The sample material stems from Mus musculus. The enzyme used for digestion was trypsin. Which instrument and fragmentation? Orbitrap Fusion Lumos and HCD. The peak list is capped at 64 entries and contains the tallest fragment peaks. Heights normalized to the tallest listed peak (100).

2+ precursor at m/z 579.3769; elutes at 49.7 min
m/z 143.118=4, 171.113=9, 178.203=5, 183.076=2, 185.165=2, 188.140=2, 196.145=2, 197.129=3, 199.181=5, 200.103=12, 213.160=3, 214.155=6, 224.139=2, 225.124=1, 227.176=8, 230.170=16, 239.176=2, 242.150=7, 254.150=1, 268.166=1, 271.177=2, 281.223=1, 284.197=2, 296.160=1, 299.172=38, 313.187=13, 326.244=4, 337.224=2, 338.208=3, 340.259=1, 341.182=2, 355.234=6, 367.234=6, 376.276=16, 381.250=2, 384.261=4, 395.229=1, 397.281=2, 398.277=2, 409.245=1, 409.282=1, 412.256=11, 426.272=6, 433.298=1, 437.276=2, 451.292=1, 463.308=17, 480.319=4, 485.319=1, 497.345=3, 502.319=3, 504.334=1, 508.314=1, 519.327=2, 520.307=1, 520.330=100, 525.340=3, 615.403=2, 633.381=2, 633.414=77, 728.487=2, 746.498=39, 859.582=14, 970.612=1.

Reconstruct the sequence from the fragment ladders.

The precursor at m/z 579.3769, charge 2+, has a neutral mass of 1156.739 Da.

With water plus a proton (19.018) as the starting point, the y ladder from the C-terminus reads:
y1 376.276: +357.258 = K(+229.16)
y2 463.308: +87.032 = S
y3 520.330: +57.022 = G
y4 633.414: +113.084 = L/I
y5 746.498: +113.084 = L/I
y6 859.582: +113.084 = L/I
Delta (MH+ - last y): 298.16 = residues left unassigned

The b series is read from the N-terminus and starts from a proton (1.007):
b2 171.113: +170.106 = maybe A + V, or G + L/I; order not shown
b3 299.172: +128.059 = Q
b4 412.256: +113.084 = L/I
b5 525.340: +113.084 = L/I

Reading, N- to C-terminus: {170.106}QLLLGSK(tmt) (unresolved stretches are given as masses). L stands for leucine or isoleucine, which have the same mass.

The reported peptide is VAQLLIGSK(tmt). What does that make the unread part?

VA accounts for the 170.106 gap (calc. 170.106).
Total: 1156.738 Da calculated, 1156.739 Da from the precursor.

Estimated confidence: 0.99
Peak labels: 143.118 a2 | 171.113 b2 | 199.181 int LL-CO | 200.103 int AQ | 214.155 int QL-CO | 227.176 int LL | 230.170 intact tag | 242.150 int QL | 271.177 a3 | 284.197 int LIG | 299.172 b3 | 313.187 int AQL | 340.259 int LLI | 355.234 int QLL | 376.276 y1 | 384.261 a4 | 395.229 b4-NH3 | 397.281 int LLIG | 412.256 b4 | 426.272 int AQLL | 463.308 y2 | 485.319 y7-H2O++ | 497.345 a5 | 502.319 y3-H2O | 508.314 b5-NH3 | 520.330 y3 | 525.340 b5 | 615.403 y4-H2O | 633.414 y4 | 728.487 y5-H2O | 746.498 y5 | 859.582 y6 | 970.612 y7-NH3